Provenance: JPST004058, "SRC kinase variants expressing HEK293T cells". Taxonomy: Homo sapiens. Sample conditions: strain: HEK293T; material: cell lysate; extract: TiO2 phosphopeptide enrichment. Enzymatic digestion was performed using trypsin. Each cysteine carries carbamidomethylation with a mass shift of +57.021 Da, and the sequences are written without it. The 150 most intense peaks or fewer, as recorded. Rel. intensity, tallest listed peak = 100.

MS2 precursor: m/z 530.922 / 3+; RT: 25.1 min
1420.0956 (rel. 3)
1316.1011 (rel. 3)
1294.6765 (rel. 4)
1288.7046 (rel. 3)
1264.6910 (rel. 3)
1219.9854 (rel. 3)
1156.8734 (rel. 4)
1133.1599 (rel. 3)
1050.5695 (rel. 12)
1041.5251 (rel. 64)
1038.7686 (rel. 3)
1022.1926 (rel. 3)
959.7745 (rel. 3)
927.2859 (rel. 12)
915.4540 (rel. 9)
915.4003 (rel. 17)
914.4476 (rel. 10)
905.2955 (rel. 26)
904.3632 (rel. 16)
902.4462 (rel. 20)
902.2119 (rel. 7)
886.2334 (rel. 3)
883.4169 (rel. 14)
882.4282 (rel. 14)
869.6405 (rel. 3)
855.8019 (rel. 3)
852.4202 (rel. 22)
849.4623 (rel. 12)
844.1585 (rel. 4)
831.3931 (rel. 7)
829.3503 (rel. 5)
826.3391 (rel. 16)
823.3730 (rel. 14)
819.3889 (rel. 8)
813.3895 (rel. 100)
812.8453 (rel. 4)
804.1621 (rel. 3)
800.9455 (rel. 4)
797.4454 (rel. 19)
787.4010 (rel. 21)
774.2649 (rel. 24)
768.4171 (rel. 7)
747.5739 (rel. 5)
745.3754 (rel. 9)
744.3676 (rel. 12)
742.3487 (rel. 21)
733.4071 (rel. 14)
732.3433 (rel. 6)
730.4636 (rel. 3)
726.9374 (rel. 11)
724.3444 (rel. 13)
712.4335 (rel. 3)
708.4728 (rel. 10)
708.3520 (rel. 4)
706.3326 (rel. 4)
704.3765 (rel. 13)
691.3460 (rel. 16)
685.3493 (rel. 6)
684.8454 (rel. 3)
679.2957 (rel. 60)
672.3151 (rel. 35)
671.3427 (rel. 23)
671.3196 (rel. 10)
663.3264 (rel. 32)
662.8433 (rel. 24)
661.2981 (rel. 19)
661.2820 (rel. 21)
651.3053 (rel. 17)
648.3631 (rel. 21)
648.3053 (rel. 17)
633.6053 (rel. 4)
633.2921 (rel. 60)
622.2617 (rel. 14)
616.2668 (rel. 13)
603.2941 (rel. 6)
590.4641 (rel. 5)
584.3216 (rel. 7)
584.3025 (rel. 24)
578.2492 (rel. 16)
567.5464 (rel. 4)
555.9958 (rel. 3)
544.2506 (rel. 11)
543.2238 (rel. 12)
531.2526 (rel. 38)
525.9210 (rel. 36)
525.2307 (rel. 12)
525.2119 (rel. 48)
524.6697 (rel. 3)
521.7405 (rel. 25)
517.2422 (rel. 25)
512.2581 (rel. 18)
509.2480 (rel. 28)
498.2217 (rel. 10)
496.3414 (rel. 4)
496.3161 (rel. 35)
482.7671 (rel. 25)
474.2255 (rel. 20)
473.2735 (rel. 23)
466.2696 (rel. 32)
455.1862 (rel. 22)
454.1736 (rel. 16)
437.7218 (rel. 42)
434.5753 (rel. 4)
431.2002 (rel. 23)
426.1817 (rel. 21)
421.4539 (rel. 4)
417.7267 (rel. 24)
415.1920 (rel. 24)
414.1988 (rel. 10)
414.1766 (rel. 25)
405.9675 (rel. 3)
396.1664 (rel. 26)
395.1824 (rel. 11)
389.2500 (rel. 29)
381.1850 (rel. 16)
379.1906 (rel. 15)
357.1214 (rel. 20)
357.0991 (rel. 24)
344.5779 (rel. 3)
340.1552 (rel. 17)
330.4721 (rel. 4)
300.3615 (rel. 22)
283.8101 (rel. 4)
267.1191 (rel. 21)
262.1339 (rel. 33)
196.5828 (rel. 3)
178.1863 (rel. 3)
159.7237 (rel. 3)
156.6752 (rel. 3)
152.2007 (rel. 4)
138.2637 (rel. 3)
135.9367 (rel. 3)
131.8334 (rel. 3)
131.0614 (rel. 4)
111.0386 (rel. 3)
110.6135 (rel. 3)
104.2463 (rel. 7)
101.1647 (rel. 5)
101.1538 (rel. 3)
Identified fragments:
y5 671.3196
y6 742.3487
y7 813.3895
b3 414.1766
b5 679.2957
b5^2 340.1552
b9^2 509.2480
b3-H2O 396.1664
b4-NH3 525.2119
b5-H2O 661.2820
b7-H2O 831.3931
PY(ph)I internal 454.1736
FQHV internal 512.2581
Best match: EHFQHVAAPY(ph)IAK (high, 95%)
From protein: Activity-dependent neuroprotector homeobox protein (ADNP, Q9H2P0)
Position in protein: 187-199
Organism: Homo sapiens
Observed mass: 1589.744 Da